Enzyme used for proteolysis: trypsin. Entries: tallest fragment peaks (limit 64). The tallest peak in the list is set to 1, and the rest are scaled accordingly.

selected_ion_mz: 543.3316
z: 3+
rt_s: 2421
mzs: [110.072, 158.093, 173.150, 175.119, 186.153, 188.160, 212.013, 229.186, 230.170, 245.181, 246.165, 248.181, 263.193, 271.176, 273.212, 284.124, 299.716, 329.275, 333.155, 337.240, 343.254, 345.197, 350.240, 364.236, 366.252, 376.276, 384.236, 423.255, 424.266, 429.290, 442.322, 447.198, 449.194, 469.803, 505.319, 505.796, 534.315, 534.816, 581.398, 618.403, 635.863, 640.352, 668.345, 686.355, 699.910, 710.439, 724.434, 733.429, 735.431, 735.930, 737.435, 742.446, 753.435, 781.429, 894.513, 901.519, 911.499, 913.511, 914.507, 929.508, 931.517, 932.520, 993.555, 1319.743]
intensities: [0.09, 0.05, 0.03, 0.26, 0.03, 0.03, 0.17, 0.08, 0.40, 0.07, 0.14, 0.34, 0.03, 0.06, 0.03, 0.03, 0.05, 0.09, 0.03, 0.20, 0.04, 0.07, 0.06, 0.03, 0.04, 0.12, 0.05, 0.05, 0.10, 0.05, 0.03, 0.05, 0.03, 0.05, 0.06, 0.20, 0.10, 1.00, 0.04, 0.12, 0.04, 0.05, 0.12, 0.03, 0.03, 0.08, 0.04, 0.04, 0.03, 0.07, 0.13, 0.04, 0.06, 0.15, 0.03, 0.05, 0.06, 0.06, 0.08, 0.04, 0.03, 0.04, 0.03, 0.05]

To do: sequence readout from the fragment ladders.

Taking the precursor at m/z 543.3316 with its charge of 3+, we get a neutral mass of 1626.973 Da.

y ions: C-terminus first, starting mass water plus a proton (19.018):
y1 376.276: +357.258 = K(+229.16)
y2 505.319: +129.043 = E
y3 618.403: +113.084 = L/I
y4 733.429: +115.026 = D
y6 901.519: +168.090 = maybe A + P; order not shown
End of the y ladder to MH+: 726.46 = a stretch that the mass alone does not identify

b-ion series, N-terminus onward, starting at 1.007 (a proton):
b1 343.254: +342.247 = L/I with the terminal +229.16
b2 442.322: +99.068 = V

Across the two ladders, b 442.322 to the complement of y 901.519: 285.15 = maybe E + R, or V + W; order not shown

These steps get as far as (tmt)-LV{285.15}{168.090}DLEK(tmt), leaving the gaps open. L = Leu or Ile.

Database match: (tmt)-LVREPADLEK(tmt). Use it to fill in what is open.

RE accounts for the 285.15 gap (calc. 285.144).
PA accounts for the 168.090 gap (calc. 168.090).
Total: 1626.971 Da calculated, 1626.973 Da from the precursor.

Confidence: 99%
Annotated peaks:
y1+	376.276
y2+	505.319
y3+	618.403
y4+	733.429
y6+	901.519
b1+	343.254
b2+	442.322
b3++	299.716
b4++	364.236
b7++	505.796
b3-NH3+	581.398
b4-NH3+	710.439
b7-NH3+	993.555
cleaved tag	230.170